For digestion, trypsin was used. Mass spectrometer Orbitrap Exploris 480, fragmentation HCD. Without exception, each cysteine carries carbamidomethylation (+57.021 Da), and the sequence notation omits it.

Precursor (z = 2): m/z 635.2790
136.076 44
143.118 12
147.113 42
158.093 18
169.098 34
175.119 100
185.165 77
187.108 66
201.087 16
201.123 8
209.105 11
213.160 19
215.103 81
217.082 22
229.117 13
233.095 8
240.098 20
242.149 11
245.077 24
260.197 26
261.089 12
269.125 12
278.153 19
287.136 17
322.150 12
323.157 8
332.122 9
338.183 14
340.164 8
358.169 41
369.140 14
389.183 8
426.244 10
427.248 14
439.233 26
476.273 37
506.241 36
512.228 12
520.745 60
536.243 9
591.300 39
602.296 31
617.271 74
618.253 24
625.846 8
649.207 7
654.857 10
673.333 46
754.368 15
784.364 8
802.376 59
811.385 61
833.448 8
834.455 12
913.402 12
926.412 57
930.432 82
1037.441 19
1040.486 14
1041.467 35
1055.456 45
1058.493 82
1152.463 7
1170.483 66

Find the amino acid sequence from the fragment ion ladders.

For the precursor at m/z 635.2790 in charge state 2+, the neutral mass is 1268.543 Da.

y series | from C-terminus | start H2O + H+ (19.018):
y1 147.113: +128.095 = K
y2 260.197: +113.084 = L/I
y4 476.273: +216.076 = a gap consistent with D + T, or E + S
y5 591.300: +115.027 = D
y6 754.368: +163.068 = Y
y7 811.385: +57.017 = G
y8 926.412: +115.027 = tentatively D
y9 1055.456: +129.044 = E
y10 1170.483: +115.027 = D
What is left from the last y ion to MH+: 99.07 = V

Together the steps give VDE{115.027}GYD{216.076}LK, with each open stretch written as its mass. L is written for L/I.

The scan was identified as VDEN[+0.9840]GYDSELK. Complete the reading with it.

115.027: N[+0.9840], 115.027 by calculation
216.076: SE, 216.075 by calculation
Calculated mass 1268.541 Da; observed 1268.543 Da.

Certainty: almost certain, 99%
Interpreted peaks:
imm Y: 136.08
y_1: 147.11
a_2: 187.11
b_2: 215.10
y_2: 260.20
y_4: 476.27
y_5: 591.30
y_6: 754.37
y_7: 811.39
y_8: 926.41
y_9-H2O: 1037.44
y_9: 1055.46
y_10-H2O: 1152.46
y_10: 1170.48